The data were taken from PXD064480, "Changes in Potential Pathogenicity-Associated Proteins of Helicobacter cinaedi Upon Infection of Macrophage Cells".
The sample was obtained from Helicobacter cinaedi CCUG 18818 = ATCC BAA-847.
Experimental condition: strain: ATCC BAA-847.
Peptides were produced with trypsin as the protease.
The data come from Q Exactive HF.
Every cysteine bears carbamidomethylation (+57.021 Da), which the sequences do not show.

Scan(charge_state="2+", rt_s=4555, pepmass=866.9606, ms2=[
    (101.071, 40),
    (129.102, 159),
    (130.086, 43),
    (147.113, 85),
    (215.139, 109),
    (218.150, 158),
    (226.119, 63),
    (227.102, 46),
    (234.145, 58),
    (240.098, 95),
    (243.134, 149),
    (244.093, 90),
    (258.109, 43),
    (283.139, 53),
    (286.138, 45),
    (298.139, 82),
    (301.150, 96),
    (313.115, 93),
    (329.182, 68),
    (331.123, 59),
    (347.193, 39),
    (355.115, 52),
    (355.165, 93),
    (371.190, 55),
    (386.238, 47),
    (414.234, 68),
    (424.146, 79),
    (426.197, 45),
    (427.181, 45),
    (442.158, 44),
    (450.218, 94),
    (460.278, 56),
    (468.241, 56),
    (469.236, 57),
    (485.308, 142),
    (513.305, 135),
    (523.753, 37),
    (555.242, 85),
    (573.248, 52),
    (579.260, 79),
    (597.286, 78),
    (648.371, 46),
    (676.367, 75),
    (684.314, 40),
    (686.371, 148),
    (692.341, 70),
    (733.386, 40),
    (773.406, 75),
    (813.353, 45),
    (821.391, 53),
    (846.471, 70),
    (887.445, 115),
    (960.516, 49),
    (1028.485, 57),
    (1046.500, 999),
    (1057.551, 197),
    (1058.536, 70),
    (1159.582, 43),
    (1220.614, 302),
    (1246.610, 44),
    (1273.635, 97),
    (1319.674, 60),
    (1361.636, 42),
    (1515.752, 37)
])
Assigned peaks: 1220.61 = y11, 1057.55 = y10, 129.10 = y1-H2O, 218.15 = y2, 686.37 = y6, 485.31 = a5, 513.31 = b5, 887.45 = y8, 1273.64 = b12, 301.15 = b3, 147.11 = y1, 773.41 = y7, 676.37 = b6, 846.47 = b8, 414.23 = b4, 329.18 = y3-H2O, 1319.67 = y12, 460.28 = y4, 283.14 = b3-H2O, 960.52 = b9, 386.24 = a4, 648.37 = a6, 286.14 = int(GDL), 130.09 = y1-NH3, 733.39 = b7, 347.19 = y3, 1515.75 = b14
Likeliest peptide: KGDLVYGINSPELEAK
Match confidence: 99%
Competing matches: nothing close
Calculated mass: 1731.9043 Da
Precursor mass error: +1.3 ppm
Matched intensity: 43%
Source protein: Auxiliary transport protein, membrane fusion protein (MFP) family protein (HCBAA847_2114, A0AAI8MQ47)
Location: 71-86
Protein's organism: Helicobacter cinaedi
Precursor neutral mass: 1731.907 Da
Order not fixed by the main ion series: K1-D3, P11-E12
Probable second peptide in the scan: IEQDSIPQELESESK/2 at m/z 866.42, with 234.15 = y2, 243.13 = b2, 371.19 = b3, 450.22 = y4, 573.25 = b5, 579.26 = y5, 692.34 = y6, 821.39 = y7, 1046.50 = y9, 1159.58 = y10, 1246.61 = y11, 1361.64 = y12